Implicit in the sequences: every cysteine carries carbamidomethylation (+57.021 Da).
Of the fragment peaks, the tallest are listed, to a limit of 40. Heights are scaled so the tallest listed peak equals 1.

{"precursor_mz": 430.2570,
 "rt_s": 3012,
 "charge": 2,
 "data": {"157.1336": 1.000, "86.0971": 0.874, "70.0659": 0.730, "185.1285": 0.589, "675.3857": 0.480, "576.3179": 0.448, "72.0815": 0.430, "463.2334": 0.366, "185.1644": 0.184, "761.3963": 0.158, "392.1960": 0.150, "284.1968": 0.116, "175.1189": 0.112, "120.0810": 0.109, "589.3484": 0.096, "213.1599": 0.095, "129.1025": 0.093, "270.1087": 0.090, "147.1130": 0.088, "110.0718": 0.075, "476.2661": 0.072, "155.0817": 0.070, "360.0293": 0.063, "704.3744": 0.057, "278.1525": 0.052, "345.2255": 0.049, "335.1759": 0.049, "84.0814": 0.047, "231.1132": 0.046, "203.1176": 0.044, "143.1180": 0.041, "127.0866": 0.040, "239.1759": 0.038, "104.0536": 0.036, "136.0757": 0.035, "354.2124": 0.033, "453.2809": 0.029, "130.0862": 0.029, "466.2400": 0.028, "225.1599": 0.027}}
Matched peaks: 72.0815 immonium V, 84.0814 immonium K-NH3, 86.0971 immonium L/I, 104.0536 immonium M, 129.1025 y1-H2O, 130.0862 y1-NH3, 147.1130 y1, 157.1336 a2, 185.1285 b2, 185.1644 int. LV-CO, 213.1599 int. LV, 278.1525 y2, 284.1968 b3, 335.1759 y3, 392.1960 y4, 463.2334 y5, 576.3179 y6, 675.3857 y7
Potential peptides:
* ALVLAGGMK, firm, 99%
Chemical formula: C38H70N10O10S
Calculated monoisotopic mass: 858.4997 Da
Precursor mass error: -0.3 ppm
Explained intensity: 72%
Bond coverage: 7 of 8
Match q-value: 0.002
Neutral mass: 858.499 Da

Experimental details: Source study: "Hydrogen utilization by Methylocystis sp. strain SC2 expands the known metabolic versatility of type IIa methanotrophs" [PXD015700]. Material from Methylocystis hydrogenophila was analysed. The sample: strain: SC2; material: cells. Proteolysis: trypsin. Acquisition instrument: Q Exactive.